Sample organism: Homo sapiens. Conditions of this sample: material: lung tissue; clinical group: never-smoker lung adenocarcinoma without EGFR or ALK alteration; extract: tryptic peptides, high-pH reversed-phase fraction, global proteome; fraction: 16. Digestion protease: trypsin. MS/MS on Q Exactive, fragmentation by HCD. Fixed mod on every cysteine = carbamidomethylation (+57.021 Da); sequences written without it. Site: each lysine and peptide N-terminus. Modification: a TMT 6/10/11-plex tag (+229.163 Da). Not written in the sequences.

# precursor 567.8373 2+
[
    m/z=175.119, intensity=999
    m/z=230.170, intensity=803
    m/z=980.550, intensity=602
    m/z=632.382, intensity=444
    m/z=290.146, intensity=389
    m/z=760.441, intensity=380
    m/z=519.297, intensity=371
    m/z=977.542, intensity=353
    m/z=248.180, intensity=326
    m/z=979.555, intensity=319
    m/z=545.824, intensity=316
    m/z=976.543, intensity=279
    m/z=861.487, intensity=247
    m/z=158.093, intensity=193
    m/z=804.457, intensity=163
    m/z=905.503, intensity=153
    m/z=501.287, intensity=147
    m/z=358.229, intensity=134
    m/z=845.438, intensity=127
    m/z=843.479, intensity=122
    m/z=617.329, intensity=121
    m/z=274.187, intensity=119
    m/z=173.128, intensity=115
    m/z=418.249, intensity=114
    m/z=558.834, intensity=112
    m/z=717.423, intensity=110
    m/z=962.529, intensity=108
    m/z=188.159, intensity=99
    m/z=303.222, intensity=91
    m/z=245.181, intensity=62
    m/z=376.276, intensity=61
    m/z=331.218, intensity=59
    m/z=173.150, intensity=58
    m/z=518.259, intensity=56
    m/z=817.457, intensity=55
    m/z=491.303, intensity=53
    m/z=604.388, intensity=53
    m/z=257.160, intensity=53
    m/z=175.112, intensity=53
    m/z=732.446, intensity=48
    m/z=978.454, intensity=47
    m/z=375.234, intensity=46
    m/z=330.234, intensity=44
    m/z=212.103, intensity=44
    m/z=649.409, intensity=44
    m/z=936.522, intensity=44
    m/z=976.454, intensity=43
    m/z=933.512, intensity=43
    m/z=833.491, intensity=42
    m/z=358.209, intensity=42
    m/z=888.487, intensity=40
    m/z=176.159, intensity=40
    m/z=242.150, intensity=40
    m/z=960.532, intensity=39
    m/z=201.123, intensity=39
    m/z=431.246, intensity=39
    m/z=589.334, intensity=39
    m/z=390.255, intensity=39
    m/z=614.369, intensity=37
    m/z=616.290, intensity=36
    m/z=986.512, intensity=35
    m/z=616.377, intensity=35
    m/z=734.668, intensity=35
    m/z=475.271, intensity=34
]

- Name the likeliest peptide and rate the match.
  TSTLQTVR
Confidence: confident, 99%
Not ruled out: none in contention

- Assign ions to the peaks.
  - 158.093: y1-NH3
- 173.128: internal-TV-CO
- 175.119: y1
- 201.123: internal-TV
- 230.170: cleaved tag
- 242.150: internal-LQ
- 257.160: y2-NH3
- 274.187: y2
- 303.222: a1
- 331.218: b1
- 358.209: y3-NH3
- 375.234: y3
- 390.255: a2
- 418.249: b2
- 491.303: a3
- 501.287: b3-H2O
- 519.297: b3
- 558.834: precursor-H2O 2+
- 604.388: a4
- 614.369: b4-H2O
- 616.377: y5
- 632.382: b4
- 717.423: y6
- 732.446: a5
- 760.441: b5
- 804.457: y7
- 833.491: a6
- 843.479: b6-H2O
- 861.487: b6

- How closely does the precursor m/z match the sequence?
  Compared with the calculated m/z (567.8376), the error amounts to -0.6 ppm.

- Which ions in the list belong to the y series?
  y1, y2, y3, y5, y6 and y7.

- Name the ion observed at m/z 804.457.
  The ion at m/z 804.457 is y7, corresponding to the last 7 residues (STLQTVR), charge 1+.